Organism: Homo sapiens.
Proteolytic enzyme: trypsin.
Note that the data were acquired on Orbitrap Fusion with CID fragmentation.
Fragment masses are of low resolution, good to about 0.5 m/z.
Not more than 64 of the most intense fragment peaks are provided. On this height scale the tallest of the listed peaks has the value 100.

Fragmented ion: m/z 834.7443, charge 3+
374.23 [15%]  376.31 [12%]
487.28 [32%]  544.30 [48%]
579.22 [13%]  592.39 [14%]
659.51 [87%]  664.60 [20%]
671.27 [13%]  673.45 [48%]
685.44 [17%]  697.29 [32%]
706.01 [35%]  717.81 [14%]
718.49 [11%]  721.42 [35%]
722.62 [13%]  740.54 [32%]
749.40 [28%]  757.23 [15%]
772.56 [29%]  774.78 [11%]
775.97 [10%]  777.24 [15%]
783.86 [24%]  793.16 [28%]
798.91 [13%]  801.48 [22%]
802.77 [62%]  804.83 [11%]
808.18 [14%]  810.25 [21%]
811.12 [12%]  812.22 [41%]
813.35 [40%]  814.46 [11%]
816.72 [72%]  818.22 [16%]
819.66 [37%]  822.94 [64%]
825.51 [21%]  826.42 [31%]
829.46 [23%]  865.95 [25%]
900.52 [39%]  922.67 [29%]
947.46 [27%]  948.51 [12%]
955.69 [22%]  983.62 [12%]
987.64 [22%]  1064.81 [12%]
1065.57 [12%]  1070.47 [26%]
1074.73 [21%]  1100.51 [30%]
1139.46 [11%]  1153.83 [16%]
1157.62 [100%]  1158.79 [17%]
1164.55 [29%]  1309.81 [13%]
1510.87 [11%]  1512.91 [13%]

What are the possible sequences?
[TMT6plex]-QEPLEEDSPSSSSAGLDK[Acetyl]AQR (99%)

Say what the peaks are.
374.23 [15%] [y3]  376.31 [12%] [unknown]
487.28 [32%] [b2]  544.30 [48%] [y4]
579.22 [13%] [unknown]  592.39 [14%] [unknown]
659.51 [87%] [y5]  664.60 [20%] [unknown]
671.27 [13%] [b10++]  673.45 [48%] [y13++]
685.44 [17%] [unknown]  697.29 [32%] [b4]
706.01 [35%] [b11-H2O++]  717.81 [14%] [unknown]
718.49 [11%] [unknown]  721.42 [35%] [unknown]
722.62 [13%] [unknown]  740.54 [32%] [unknown]
749.40 [28%] [b12-H2O++]  757.23 [15%] [unknown]
772.56 [29%] [y6]  774.78 [11%] [y15++]
775.97 [10%] [unknown]  777.24 [15%] [unknown]
783.86 [24%] [unknown]  793.16 [28%] [b13-H2O++]
798.91 [13%] [unknown]  801.48 [22%] [unknown]
802.77 [62%] [unknown]  804.83 [11%] [unknown]
808.18 [14%] [unknown]  810.25 [21%] [unknown]
811.12 [12%] [unknown]  812.22 [41%] [unknown]
813.35 [40%] [unknown]  814.46 [11%] [unknown]
816.72 [72%] [unknown]  818.22 [16%] [unknown]
819.66 [37%] [unknown]  822.94 [64%] [unknown]
825.51 [21%] [unknown]  826.42 [31%] [b5]
829.46 [23%] [y7]  865.95 [25%] [b15++]
900.52 [39%] [y8]  922.67 [29%] [b16++]
947.46 [27%] [unknown]  948.51 [12%] [unknown]
955.69 [22%] [b6]  983.62 [12%] [unknown]
987.64 [22%] [y9]  1064.81 [12%] [unknown]
1065.57 [12%] [unknown]  1070.47 [26%] [b7]
1074.73 [21%] [y10]  1100.51 [30%] [b19++]
1139.46 [11%] [b8-H2O]  1153.83 [16%] [unknown]
1157.62 [100%] [b8]  1158.79 [17%] [b8 M+1]
1164.55 [29%] [b20++]  1309.81 [13%] [unknown]
1510.87 [11%] [unknown]  1512.91 [13%] [unknown]

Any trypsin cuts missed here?
The peptide contains none.

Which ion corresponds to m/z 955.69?
m/z 955.69 = b6; the first 6 residues (QEPLEE), charge 1+.